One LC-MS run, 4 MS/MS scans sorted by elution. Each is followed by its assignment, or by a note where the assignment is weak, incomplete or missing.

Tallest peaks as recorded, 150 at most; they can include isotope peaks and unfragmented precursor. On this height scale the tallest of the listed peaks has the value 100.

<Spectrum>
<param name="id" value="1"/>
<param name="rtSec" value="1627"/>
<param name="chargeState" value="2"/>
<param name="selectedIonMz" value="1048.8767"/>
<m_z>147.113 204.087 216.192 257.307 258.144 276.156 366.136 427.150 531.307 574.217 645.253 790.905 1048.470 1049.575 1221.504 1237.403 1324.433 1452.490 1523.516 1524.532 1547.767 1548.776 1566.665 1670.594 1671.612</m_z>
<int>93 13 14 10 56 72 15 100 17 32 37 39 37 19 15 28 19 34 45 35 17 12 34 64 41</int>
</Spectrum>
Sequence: YSDASDC[+57.0215]HGEDSQAFC[+47.9847]EK (low)
Matched peaks: 147.113 = y1, 276.156 = y2, 427.150 = y3, 574.217 = y4, 645.253 = y5, 1237.403 = b11, 1324.433 = b12, 1452.490 = b13, 1523.516 = b14, 1670.594 = b15, 258.144 = y2-18, 1524.532 = b14+i, 1671.612 = b15+i

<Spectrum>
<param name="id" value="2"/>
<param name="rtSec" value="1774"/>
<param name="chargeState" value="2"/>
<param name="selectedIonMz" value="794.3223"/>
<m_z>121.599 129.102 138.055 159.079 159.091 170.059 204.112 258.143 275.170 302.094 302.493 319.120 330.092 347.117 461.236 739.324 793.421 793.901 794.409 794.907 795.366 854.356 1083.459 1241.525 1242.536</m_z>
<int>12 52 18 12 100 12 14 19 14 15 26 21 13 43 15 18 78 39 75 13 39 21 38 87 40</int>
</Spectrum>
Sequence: WC[+57.0215]GTTQN[+0.9840]YDADQK (high)
PTMs: carbamidomethylation on C2 and deamidation on N7
Calculated monoisotopic mass: 1586.6307 Da
Share of listed intensity explained: 56%
Bonds covered: 6 of 12
Matched peaks: 275.170 = y2, 461.236 = y4, 739.324 = y6, 854.356 = y7, 1083.459 = y9, 1241.525 = y11, 347.117 = b2, 129.102 = y1-18, 258.143 = y2-17, 319.120 = a2, 159.091 = Imm-W, 1242.536 = y11+i

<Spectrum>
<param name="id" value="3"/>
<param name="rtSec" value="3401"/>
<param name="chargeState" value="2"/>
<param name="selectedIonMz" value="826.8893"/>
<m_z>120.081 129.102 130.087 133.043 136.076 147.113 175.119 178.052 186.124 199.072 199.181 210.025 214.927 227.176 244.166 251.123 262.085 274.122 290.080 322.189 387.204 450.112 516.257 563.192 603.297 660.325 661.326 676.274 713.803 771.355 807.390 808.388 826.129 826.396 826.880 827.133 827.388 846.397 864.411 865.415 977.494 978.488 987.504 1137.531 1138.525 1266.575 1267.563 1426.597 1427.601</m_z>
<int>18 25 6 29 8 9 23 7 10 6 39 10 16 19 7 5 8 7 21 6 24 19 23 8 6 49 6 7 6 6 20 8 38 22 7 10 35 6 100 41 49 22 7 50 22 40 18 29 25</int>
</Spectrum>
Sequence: LLC[+57.0215]Q[+0.9840]C[+57.0215]LGFGSGHFR (very high)
PTMs: carbamidomethylation on C3, deamidation on Q4 and carbamidomethylation on C5
Calculated monoisotopic mass: 1651.7599 Da
Share of listed intensity explained: 73%
Bonds covered: 10 of 13
Matched peaks: 175.119 = y1, 322.189 = y2, 603.297 = y5, 660.325 = y6, 807.390 = y7, 864.411 = y8, 977.494 = y9, 1137.531 = y10, 1266.575 = y11, 1426.597 = y12, 713.803 = y12^2, 227.176 = b2, 387.204 = b3, 516.257 = b4, 676.274 = b5, 846.397 = b7, 771.355 = b6-18, 199.181 = a2, 262.085 = int(C[+57.0215]Q[+0.9840]-28), 274.122 = int(LC[+57.0215]), 290.080 = int(C[+57.0215]Q[+0.9840]), 450.112 = int(C[+57.0215]Q[+0.9840]C[+57.0215]), 563.192 = int(LC[+57.0215]Q[+0.9840]C[+57.0215]), 120.081 = Imm-F, 133.043 = Imm-C(cam), 661.326 = y6+i, 808.388 = y7+i, 865.415 = y8+i, 1138.525 = y10+i, 1427.601 = y12+i

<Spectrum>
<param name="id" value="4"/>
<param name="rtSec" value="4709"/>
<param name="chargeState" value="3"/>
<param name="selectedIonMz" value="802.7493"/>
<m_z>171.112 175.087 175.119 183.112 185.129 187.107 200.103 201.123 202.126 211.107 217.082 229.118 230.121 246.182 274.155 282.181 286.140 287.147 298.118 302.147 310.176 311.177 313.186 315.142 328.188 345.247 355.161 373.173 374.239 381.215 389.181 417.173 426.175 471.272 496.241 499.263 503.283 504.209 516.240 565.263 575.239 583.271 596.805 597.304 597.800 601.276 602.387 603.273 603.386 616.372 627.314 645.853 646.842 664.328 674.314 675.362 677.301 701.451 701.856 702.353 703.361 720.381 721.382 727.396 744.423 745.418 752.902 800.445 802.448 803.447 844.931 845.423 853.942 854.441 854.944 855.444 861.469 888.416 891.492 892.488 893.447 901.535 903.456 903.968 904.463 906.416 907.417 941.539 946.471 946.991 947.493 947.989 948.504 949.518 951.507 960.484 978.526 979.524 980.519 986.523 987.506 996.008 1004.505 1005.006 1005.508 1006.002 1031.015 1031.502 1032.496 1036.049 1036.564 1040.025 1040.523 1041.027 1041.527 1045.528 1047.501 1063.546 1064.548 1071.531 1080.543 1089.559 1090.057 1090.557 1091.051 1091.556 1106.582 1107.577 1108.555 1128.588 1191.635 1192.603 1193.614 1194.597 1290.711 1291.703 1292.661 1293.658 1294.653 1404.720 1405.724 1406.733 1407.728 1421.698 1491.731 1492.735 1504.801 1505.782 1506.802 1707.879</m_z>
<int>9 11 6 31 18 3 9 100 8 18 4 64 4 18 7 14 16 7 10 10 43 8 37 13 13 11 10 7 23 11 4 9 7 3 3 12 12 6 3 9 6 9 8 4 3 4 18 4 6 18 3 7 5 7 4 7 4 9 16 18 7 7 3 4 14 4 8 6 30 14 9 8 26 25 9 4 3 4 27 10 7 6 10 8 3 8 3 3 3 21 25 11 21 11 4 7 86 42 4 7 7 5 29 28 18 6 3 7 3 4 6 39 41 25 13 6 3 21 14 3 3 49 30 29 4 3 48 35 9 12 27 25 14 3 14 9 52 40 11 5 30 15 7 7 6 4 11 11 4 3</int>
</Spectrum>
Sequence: EVVADSVW[+15.9949]VDVKDSC[+57.0215]VGSLVVK (high)
PTMs: oxidation on W8 and carbamidomethylation on C15
Calculated monoisotopic mass: 2405.2148 Da
Share of listed intensity explained: 50%
Bonds covered: 16 of 21
Matched peaks: 246.182 = y2, 345.247 = y3, 602.387 = y6, 701.451 = y7, 861.469 = y8, 1063.546 = y10, 1191.635 = y11, 1290.711 = y12, 645.853 = y12^2, 1405.724 = y13, 1504.801 = y14, 752.902 = y14^2, 853.942 = y15^2, 946.991 = y17^2, 1004.505 = y18^2, 1040.025 = y19^2, 1089.559 = y20^2, 229.118 = b2, 328.188 = b3, 601.276 = b6, 1031.502 = b19^2, 1045.528 = y10-18, 844.931 = y15-18^2, 996.008 = y18-17^2, 1031.015 = y19-18^2, 1080.543 = y20-18^2, 211.107 = b2-18, 310.176 = b3-18, 381.215 = b4-18, 496.241 = b5-18, 583.271 = b6-18, 201.123 = a2, 171.112 = int(VA), 187.107 = int(SV), 274.155 = int(VW[+15.9949]-28), 286.140 = int(VAD), 302.147 = int(VW[+15.9949]), 373.173 = int(VADS), 389.181 = int(SVW[+15.9949]), 417.173 = int(W[+15.9949]VD), 504.209 = int(DSVW[+15.9949]), 202.126 = a2+i, 230.121 = b2+i, 311.177 = b3-18+i, 603.386 = y6+i, 854.441 = y15^2+i, 854.944 = y15^2+2i, 855.444 = y15^2+3i, 947.493 = y17^2+i, 947.989 = y17^2+2i, 1005.006 = y18^2+i, 1005.508 = y18^2+2i, 1006.002 = y18^2+3i, 1040.523 = y19^2+i, 1041.027 = y19^2+2i, 1041.527 = y19^2+3i, 1064.548 = y10+i, 1090.057 = y20^2+i, 1090.557 = y20^2+2i, 1091.051 = y20^2+3i, 1291.703 = y12+i, 1406.733 = y13+i, 1407.728 = y13+2i

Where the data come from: Sample origin: Homo sapiens. Experimental condition: material: depleted plasma; treatment: adalimumab; clinical group: axial spondyloarthritis, non-responder. Digestion was done with trypsin. Acquired on Q Exactive HF.